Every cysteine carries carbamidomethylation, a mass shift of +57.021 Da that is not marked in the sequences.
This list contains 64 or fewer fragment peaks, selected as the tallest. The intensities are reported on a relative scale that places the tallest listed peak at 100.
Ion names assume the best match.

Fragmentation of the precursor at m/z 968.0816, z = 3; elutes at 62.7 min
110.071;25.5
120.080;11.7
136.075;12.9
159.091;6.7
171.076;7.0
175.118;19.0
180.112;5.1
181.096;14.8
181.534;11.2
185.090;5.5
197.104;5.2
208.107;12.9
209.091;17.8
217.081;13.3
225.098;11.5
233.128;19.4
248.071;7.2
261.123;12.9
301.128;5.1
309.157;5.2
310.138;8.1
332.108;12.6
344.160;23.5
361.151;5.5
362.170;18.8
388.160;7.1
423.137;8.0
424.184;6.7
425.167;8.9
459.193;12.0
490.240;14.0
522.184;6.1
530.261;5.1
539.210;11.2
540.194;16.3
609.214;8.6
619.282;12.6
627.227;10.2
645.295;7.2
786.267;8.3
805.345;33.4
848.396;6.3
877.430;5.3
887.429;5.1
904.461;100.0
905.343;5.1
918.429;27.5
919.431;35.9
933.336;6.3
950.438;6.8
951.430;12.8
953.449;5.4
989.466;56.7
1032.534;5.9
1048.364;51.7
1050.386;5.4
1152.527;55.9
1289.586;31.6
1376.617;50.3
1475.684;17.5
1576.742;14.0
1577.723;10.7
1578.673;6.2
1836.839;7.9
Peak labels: 175.118 -> y_1, 490.240 -> y_3, 619.282 -> y_4, 805.345 -> y_6, 918.429 -> y_7, 989.466 -> y_8, 1152.527 -> y_9, 1289.586 -> y_10, 645.295 -> y_10++, 1376.617 -> y_11, 1475.684 -> y_12, 1576.742 -> y_13, 1836.839 -> y_15, 208.107 -> b_2-H2O, 209.091 -> b_2-NH3, 309.157 -> b_3-H2O, 310.138 -> b_3-NH3, 424.184 -> b_4-H2O, 425.167 -> b_4-NH3, 539.210 -> b_5-H2O, 540.194 -> b_5-NH3, 627.227 -> b_6-NH3, 786.267 -> b_7-H2O, 933.336 -> b_8-H2O, 1048.364 -> b_9-H2O, 197.104 -> int SH-CO, 217.081 -> int TD, 225.098 -> int SH, 233.128 -> int PY-CO, 248.071 -> int SC, 261.123 -> int PY, 301.128 -> int HY, 332.108 -> int TDD, 344.160 -> int PYT-H2O, 362.170 -> int PYT, 388.160 -> int SHY, 110.071 -> immonium H, 120.080 -> immonium F, 136.075 -> immonium Y, 159.091 -> immonium W
Best match: QPTDDSCFDPYTVSHYAIGEEWER
Est. probability: 0.99
Competing matches: none close
PTMs: only the fixed ones
Molecular formula: C127H176N32O45S
Error: +1.4 ppm
Share of listed intensity explained: 70%
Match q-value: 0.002
From protein: Fibronectin (Fn1, P11276)
Organism: Mus musculus
Neutral mass: 2901.223 Da

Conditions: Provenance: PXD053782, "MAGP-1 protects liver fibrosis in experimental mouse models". Taxon: Mus musculus. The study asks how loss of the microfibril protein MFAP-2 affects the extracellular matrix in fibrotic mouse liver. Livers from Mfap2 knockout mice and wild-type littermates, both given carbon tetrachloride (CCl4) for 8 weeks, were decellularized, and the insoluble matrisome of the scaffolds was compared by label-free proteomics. Sample conditions: material: liver extracellular matrix scaffold; genotype: wild type (Mfap2+/+ littermate); treatment: carbon tetrachloride (CCl4) injection; time: 8 weeks of CCl4; extract: decellularized insoluble matrix, in-solution digest. The sample was digested using trypsin. The instrument in this experiment was LTQ Orbitrap Elite; ions were fragmented by HCD.